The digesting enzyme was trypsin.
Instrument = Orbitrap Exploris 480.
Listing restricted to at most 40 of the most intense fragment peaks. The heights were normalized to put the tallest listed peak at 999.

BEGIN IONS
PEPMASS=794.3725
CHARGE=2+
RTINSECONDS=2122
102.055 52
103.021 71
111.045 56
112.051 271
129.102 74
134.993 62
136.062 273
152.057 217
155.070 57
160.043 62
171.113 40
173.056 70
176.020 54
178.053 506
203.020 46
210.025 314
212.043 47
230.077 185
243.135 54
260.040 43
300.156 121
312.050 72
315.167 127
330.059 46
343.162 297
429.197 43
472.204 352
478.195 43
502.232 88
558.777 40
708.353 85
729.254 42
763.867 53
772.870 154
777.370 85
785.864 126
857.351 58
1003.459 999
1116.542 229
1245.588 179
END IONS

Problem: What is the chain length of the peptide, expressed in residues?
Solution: Its length is 13 residues.

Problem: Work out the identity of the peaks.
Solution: 777.37 (y6), 1003.46 (y8 +PE), 502.23 (y8++), 1116.54 (y9 +L), 558.78 (y9++), 1245.59 (y10 +E), 708.35 (y12++ +GL), 173.06 (b1 +[+43.0058]-E), 230.08 (b2 +G), 343.16 (b3 +L), 472.20 (b4 +E), 129.10 (y1-H2O), 315.17 (a3), 785.86 (prec-NH3++), 171.11 (int. GL), 243.14 (int. LE), 300.16 (int. GLE), 729.25 (int. PEDEEE), 102.06 (immonium E)

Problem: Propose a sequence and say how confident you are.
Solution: [+43.0058]-EGLELPEDEEEKK, fairly high, 90%

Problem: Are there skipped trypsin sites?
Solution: Count: 1. Location: after K12.

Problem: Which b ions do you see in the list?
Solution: b1, b2, b3 and b4.

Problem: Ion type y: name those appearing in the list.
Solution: y6, y8, y9, y10 and y12.